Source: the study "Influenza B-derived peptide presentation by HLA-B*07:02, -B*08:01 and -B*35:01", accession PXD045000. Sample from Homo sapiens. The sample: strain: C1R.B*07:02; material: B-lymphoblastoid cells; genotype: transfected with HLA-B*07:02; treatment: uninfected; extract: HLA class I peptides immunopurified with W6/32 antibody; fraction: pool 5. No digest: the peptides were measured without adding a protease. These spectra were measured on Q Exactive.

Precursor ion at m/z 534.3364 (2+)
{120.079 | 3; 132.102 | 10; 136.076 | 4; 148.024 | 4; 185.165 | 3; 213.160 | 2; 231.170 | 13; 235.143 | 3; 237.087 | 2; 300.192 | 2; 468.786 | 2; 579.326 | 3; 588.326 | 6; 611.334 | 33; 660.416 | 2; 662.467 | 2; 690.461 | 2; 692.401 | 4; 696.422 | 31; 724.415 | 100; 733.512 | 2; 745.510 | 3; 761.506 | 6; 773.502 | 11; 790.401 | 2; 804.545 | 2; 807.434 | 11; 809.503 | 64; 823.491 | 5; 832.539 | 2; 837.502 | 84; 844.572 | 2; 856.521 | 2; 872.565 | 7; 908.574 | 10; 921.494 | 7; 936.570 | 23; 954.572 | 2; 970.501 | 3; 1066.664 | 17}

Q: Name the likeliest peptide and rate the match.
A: LPRPM[Oxidation]LLVL
Confidence: near certain, 99%

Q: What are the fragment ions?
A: 132.102 = y1, 213.160 = y2-H2O, 231.170 = y2, 468.786 = b8^2, 611.334 = b5, 660.416 = b6-CH4SO, 696.422 = a6, 724.415 = b6, 773.502 = b7-CH4SO, 809.503 = a7, 837.502 = b7, 872.565 = b8-CH4SO, 908.574 = a8, 936.570 = b8, 954.572 = y8

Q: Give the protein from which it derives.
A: Uncharacterized aarF domain-containing protein kinase 5 (ADCK5, Q3MIX3), residues 473 to 481.